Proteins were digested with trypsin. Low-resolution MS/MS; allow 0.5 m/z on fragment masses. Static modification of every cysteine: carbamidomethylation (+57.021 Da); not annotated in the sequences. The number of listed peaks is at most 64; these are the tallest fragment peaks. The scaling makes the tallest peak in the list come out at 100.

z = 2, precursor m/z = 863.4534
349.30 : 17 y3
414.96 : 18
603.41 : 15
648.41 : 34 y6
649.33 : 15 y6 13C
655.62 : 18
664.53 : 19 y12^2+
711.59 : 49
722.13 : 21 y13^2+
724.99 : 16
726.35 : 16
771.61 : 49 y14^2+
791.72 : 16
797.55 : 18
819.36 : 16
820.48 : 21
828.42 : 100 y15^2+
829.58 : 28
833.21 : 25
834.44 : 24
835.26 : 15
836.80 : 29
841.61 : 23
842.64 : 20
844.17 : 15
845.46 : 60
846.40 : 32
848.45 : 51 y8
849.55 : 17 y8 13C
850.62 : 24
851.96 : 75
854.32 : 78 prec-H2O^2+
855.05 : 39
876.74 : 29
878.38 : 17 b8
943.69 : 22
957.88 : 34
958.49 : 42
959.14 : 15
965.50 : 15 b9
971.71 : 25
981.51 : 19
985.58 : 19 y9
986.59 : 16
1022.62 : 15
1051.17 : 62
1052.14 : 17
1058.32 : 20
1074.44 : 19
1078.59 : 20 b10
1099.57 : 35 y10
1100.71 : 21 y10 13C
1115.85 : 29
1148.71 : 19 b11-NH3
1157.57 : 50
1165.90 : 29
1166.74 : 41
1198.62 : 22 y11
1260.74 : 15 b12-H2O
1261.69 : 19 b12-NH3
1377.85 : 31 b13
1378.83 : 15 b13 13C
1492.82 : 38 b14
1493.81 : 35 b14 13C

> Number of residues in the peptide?
Residue count: 16.

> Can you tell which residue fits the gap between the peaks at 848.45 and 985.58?
Gap 137.13: histidine (H), residue mass 137.06.

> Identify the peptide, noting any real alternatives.
ALVDEVNHSISLVDSK
Match probability: 99%